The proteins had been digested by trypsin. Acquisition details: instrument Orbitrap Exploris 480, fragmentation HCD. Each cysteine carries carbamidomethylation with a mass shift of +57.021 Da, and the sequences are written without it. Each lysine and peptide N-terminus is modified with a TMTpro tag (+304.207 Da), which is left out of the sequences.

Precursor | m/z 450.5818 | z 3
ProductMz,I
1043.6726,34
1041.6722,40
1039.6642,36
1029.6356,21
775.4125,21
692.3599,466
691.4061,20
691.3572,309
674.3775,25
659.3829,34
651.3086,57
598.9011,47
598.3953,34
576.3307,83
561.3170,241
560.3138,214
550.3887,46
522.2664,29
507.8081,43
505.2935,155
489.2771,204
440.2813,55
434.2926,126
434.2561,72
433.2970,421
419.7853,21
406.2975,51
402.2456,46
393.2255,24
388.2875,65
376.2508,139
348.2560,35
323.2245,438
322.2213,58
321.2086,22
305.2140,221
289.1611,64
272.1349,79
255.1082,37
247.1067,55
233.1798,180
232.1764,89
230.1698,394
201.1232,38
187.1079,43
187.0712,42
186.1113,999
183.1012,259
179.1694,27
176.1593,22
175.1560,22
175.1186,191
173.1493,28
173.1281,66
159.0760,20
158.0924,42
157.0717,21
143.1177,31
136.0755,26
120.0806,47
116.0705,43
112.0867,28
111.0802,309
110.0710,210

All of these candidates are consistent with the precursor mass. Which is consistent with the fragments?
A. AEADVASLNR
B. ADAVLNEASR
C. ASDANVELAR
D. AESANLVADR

A

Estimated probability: 0.99
Peak assignments: 175.1186 [y1] | 289.1611 [y2] | 402.2456 [y3] | 489.2771 [y4] | 560.3138 [y5] | 659.3829 [y6] | 376.2508 [b1] | 505.2935 [b2] | 576.3307 [b3] | 691.3572 [b4] | 158.0924 [y1-NH3] | 272.1349 [y2-NH3] | 348.2560 [a1] | 112.0867 [immonium R-NH3] | 305.2140 [cleaved tag]